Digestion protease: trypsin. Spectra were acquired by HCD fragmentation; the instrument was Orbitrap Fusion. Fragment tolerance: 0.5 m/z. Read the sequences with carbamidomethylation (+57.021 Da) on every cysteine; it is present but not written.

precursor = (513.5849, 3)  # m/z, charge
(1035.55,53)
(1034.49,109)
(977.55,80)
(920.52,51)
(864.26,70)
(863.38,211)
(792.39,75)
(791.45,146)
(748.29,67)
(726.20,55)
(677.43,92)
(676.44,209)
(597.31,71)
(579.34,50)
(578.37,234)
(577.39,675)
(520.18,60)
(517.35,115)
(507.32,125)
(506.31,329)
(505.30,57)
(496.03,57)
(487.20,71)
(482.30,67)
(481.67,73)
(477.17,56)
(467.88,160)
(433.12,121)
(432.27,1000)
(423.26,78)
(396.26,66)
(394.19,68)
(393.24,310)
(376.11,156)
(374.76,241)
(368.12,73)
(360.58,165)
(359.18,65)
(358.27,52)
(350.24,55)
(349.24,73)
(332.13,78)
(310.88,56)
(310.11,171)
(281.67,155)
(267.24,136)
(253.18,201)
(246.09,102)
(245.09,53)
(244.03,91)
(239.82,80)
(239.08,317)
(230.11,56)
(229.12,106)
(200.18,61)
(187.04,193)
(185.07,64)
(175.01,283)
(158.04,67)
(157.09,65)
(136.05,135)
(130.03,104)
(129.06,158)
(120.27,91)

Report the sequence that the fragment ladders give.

The precursor m/z of 513.5849 at charge 3+ translates to a neutral mass of 1537.733 Da.

y series, reading in from the C-terminus, initial value water plus a proton (19.018):
y1 175.01: +155.99 = R
y2 246.09: +71.08 = A
y3 393.24: +147.15 = F
y4 506.31: +113.07 = L/I
y5 577.39: +71.08 = A
y6 676.44: +99.05 = V
y7 791.45: +115.01 = D
y8 920.52: +129.07 = E
y9 977.55: +57.03 = G
y10 1034.49: +56.94 = G
Whole peptide (MH+) minus the last y ion: 504.25 = an open gap

b series, reading in from the N-terminus, initial value a proton (1.007):
b2 267.24: +266.23 = possibly E + H
b3 368.12: +100.88 = T
b4 505.30: +137.18 = H
b(n) 748.29: +242.99 = possibly D + K/Q, or E + N, or G + W, or R + S
b(n) 863.38: +115.09 = D

Combined: {266.23}THGGEDVALFAR. These steps give only the mass of each gap. L = Leu or Ile.

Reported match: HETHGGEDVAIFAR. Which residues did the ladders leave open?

- HE: calculated 266.102, observed 266.23
Peptide mass: 1537.727 Da (calculated).

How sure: high, 99%
What each peak is:
175.01 y1
246.09 y2
393.24 y3
506.31 y4
577.39 y5
676.44 y6
791.45 y7
396.26 y7(2+)
920.52 y8
977.55 y9
1034.49 y10
467.88 y13(3+)
267.24 b2
368.12 b3
505.30 b4
253.18 b4(2+)
281.67 b5(2+)
310.11 b6(2+)
748.29 b7
374.76 b7(2+)
863.38 b8
432.27 b8(2+)
481.67 b9(2+)
517.35 b10(2+)
157.09 y1-18
229.12 y2-17
487.20 b4-18
423.26 b8-18(2+)
239.08 a2
394.19 y3 isotope
507.32 y4 isotope
578.37 y5 isotope
677.43 y6 isotope
792.39 y7 isotope
864.26 b8 isotope
1035.55 y10 isotope